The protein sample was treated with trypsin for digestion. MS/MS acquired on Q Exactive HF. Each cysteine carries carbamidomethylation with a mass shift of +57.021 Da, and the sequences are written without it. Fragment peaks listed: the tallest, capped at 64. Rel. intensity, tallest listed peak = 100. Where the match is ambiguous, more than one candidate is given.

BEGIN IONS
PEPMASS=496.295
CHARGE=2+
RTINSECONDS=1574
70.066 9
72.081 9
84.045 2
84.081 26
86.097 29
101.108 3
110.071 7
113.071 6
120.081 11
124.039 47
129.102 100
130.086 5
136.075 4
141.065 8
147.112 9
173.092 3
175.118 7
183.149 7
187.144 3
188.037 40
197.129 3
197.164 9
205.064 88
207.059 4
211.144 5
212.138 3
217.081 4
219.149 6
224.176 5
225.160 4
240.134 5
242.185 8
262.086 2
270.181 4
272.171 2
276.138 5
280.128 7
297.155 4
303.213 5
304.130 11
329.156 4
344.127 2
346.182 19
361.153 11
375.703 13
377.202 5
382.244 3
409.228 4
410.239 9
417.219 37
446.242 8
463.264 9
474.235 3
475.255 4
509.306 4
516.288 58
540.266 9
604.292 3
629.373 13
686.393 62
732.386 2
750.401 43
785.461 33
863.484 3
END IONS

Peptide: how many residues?
The peptide has 8 residues.

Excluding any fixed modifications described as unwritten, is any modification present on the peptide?
No, none.

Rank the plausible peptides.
{"KLPIYTEK": "secure, 99%"}

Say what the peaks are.
y1 147.112
y3 377.202
y4 540.266
y6 750.401
y6(2+) 375.703
y7 863.484
b2 242.185
y1-H2O 129.102
y1-NH3 130.086
y6-H2O 732.386
b2-H2O 224.176
b2-NH3 225.160
a1 101.108
Imm-P 70.066
Imm-E-H2O 84.045
Imm-K-NH3 84.081
Imm-L/I 86.097
Imm-Y 136.075
Likely co-fragmented peptide: GM[Oxidation]VGIVAGGGR, 2+, precursor 495.26. Ions: y1 175.118, b2 205.064, b3 304.130, y4 346.182, b4 361.153, y5 417.219, b5 474.235, y6 516.288, y7 629.373, y8 686.393, y9 785.461